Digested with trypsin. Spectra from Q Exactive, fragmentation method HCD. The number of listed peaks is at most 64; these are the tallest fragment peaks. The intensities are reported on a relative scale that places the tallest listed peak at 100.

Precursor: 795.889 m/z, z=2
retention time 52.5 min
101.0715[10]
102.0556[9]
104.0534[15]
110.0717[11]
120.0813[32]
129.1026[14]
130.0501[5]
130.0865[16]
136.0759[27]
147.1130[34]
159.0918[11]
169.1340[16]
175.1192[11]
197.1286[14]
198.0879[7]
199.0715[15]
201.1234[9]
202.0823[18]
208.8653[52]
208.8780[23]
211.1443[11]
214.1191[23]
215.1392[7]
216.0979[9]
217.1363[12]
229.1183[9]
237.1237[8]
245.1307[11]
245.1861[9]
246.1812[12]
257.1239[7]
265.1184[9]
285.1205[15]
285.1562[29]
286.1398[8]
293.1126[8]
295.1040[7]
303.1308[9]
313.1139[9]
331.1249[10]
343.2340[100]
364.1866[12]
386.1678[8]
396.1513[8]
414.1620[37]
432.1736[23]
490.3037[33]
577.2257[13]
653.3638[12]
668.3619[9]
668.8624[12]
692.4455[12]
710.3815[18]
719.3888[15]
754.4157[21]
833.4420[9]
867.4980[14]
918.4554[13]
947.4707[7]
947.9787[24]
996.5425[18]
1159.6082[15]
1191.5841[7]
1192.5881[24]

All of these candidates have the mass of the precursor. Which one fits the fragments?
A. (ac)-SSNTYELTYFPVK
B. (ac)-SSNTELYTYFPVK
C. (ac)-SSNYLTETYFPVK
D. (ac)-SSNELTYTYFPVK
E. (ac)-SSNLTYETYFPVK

The answer is (ac)-SSNTYELTYFPVK, option A. Compare the matched b and y ions: 12 for A, 10 for B, 8 for C, 8 for D and 8 for E.

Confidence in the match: very strong, 99%
Explained peaks:
343.2340	y3
414.1620	b4-H2O
147.1130	y1
490.3037	y4
120.0813	Imm-F
136.0759	Imm-Y
432.1736	b4
754.4157	y6
996.5425	y8
202.0823	int SN
130.0865	y1-NH3
169.1340	int PV-CO
1159.6082	y9
199.0715	b2-H2O
867.4980	y7
197.1286	int PV
129.1026	y1-H2O
577.2257	b5-H2O
246.1812	y2
653.3638	y5
245.1307	int FP
331.1249	b3
265.1184	int TY
216.0979	int NT
313.1139	b3-H2O
303.1308	a3
102.0556	a1
293.1126	int YE
237.1237	int TY-CO
215.1392	int LT
198.0879	int NT-H2O
130.0501	b1